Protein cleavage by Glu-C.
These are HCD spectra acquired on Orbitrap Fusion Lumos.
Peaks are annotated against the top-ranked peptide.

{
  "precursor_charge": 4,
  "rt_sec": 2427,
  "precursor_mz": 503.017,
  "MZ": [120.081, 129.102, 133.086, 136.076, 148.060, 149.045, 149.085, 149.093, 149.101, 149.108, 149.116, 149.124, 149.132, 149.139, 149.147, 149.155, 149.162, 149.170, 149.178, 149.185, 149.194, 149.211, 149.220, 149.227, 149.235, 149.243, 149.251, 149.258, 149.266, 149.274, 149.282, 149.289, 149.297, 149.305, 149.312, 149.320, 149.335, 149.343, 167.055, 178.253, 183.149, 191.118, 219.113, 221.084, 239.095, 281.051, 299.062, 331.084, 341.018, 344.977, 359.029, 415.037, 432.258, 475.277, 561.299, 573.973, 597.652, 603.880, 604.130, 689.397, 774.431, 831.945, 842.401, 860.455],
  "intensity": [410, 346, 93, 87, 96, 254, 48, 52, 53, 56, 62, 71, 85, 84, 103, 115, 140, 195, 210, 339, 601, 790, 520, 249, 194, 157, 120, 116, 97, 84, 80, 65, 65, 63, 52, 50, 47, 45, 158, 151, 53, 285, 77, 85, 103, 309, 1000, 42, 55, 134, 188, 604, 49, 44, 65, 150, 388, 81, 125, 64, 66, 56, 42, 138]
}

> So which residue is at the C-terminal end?
E, glutamate.

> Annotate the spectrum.
148.060  y1
432.258  y3
561.299  y4
689.397  y5
475.277  y7 2+
774.431  y12 2+
831.945  y13 2+
860.455  y14 2+
573.973  y14 3+
597.652  y15 3+
219.113  b2
191.118  a2
120.081  imm F

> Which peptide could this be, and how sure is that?
AFAGDDVIRDFLKEKRE
Probability correct: 99%

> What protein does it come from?
U3 small nucleolar RNA-associated protein 14 homolog A (UTP14A, Q9BVJ6), residues 598 to 614; number of other genes with the same peptide: 1.

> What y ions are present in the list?
y1, y3, y4, y5, y7, y12, y13, y14 and y15.

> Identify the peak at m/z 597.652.
m/z 597.652 represents y15 3+, namely the last 15 residues (AGDDVIRDFLKEKRE), charge 3+.